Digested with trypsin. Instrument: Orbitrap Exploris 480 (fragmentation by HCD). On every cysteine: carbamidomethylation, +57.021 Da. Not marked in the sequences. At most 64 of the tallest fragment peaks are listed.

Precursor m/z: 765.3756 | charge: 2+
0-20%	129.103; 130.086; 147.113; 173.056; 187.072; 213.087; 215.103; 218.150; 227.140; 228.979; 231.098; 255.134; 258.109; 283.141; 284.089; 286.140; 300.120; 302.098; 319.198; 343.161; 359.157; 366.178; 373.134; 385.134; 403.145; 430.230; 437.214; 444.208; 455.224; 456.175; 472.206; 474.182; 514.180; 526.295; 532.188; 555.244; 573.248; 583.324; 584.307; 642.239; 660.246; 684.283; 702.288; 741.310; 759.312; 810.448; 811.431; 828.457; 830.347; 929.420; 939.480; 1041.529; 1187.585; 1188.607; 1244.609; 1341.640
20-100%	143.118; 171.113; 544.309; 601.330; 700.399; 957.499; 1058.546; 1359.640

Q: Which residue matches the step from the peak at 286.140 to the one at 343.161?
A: The gap comes to 57.021. The residue that fits is glycine (G), residue mass 57.021.

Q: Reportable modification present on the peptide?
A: The answer is no.

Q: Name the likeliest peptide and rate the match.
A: AVDGETEQVGPQTAK
ID confidence: almost certain
Other candidates: none in contention

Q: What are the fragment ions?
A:
mz,ion
147.113,y1
218.150,y2
319.198,y3
544.309,y5
601.330,y6
700.399,y7
828.457,y8
957.499,y9
1058.546,y10
1187.585,y11
1244.609,y12
1359.640,y13
171.113,b2
286.140,b3
343.161,b4
472.206,b5
573.248,b6
702.288,b7
830.347,b8
929.420,b9
129.103,y1-H2O
130.086,y1-NH3
430.230,y4-NH3
526.295,y5-H2O
583.324,y6-H2O
584.307,y6-NH3
810.448,y8-H2O
811.431,y8-NH3
1041.529,y10-NH3
555.244,b6-H2O
684.283,b7-H2O
143.118,a2
444.208,a5
173.056,internal DG
187.072,internal GE
213.087,internal ET-H2O
215.103,internal VD
231.098,internal ET
258.109,internal EQ
283.141,internal GPQ
284.089,internal DGE-H2O
302.098,internal DGE
359.157,internal TEQ
403.145,internal DGET